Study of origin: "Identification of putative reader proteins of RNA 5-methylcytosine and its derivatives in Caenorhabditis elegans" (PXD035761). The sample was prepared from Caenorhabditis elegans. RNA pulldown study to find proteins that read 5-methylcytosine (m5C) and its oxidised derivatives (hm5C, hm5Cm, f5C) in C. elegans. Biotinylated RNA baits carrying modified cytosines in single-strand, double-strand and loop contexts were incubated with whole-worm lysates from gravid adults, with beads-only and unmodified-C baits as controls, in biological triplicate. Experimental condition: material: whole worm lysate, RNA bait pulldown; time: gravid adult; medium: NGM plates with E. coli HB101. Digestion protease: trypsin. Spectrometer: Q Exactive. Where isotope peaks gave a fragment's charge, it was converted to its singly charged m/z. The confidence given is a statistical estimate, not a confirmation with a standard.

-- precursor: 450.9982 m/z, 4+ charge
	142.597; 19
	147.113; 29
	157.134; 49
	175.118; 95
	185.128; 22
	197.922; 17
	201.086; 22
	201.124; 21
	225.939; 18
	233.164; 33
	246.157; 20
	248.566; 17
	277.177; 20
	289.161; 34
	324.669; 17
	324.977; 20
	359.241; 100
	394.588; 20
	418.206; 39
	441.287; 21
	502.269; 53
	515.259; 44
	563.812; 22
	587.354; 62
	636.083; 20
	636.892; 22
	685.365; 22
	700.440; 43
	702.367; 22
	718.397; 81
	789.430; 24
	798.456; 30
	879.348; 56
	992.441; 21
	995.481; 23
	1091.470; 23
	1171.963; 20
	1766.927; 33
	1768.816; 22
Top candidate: VREPVDGIHLVAPENR
Reliability: 90%
Close rivals: nothing close
Elemental formula: C78H129N25O24
Precursor error: -0.3 ppm
Share of listed intensity explained: 25%
Protein: Trafficking protein particle complex subunit 8 (trpp-8, Q9BI63)
Position in protein: 1194-1209
Species: Caenorhabditis elegans
Order not fixed by the main ion series: V1-H9, V11-A12
Interpreted peaks:
y1: 175.118
y2: 289.161
y3: 418.206
y4: 515.259
y6: 685.365
y7: 798.456
b9(2+): 502.269